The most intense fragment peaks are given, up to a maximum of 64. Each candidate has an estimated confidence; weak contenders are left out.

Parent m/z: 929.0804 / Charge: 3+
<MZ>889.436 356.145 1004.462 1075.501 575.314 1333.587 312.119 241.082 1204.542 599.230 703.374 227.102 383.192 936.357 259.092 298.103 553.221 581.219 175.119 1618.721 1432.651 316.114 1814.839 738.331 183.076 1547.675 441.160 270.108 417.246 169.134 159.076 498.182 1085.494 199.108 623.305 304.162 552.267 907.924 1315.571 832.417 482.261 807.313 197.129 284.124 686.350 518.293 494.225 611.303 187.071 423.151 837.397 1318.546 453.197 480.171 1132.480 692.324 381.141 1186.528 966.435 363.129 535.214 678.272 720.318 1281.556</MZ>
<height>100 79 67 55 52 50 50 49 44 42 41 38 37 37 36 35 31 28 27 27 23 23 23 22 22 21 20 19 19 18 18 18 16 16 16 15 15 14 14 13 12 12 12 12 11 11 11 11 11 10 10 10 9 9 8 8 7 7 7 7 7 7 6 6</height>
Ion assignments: 159.076 is internal-GT | 169.134 is internal-PV-CO | 175.119 is y1 | 183.076 is b2-NH3 | 187.071 is internal-EG | 197.129 is internal-PV | 199.108 is internal-TP | 227.102 is internal-PE | 241.082 is internal-EE-H2O | 259.092 is internal-EE | 298.103 is internal-EEG-H2O | 304.162 is y2 | 312.119 is b3-NH3 | 316.114 is internal-EEG | 356.145 is internal-PEE | 383.192 is internal-PVAD | 417.246 is y3 | 441.160 is b4-NH3 | 453.197 is internal-PEEP | 482.261 is internal-PVADV | 494.225 is y9-NH3++ | 498.182 is b5-NH3 | 518.293 is y4 | 552.267 is internal-PEEPV | 575.314 is y5 | 599.230 is b6-NH3 | 611.303 is internal-PVADVE | 623.305 is internal-PEEPVA | 686.350 is y6-NH3 | 703.374 is y6 | 832.417 is y7 | 889.436 is y8 | 907.924 is y17++ | 1004.462 is y9 | 1075.501 is y10 | 1085.494 is y20++ | 1186.528 is y11-H2O | 1204.542 is y11 | 1315.571 is y12-H2O | 1333.587 is y12 | 1432.651 is y13 | 1547.675 is y14 | 1618.721 is y15 | 1814.839 is y17
ID: QAEEGTPEEPVADVEEADGEQGTLER
Match probability: 99%
PTMs: none | Formula: C113H177N31O51 | Monoisotopic mass: 2784.2210 Da | Mass error: -0.6 ppm | Matched intensity: 83% | Bond coverage: 17 of 25 | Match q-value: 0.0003 | From protein: Apolipoprotein C-II (LOC106605686, A0A1S3RXS9) | Protein positions: 95-120 | Order not fixed by the main ion series: Q1-T6, P7-E9, P10-V11

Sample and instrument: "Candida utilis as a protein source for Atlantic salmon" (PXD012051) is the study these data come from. Organism(s): Salmo salar. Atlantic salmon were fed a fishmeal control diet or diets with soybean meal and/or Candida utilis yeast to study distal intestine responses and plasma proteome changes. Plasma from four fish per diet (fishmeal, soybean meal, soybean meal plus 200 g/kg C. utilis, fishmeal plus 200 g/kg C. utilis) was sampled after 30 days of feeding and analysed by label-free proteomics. Plasma diluted to 40 µg protein, in-solution trypsin digestion, ZipTip C18 cleanup; nanoLC on 50 cm Acclaim PepMap C18 coupled to Q Exactive, DDA top-10 HCD, label-free MS1 quantification with MaxQuant. The sample: material: blood plasma. Proteins were digested with trypsin. The mass spectrometer used for acquisition was Q Exactive.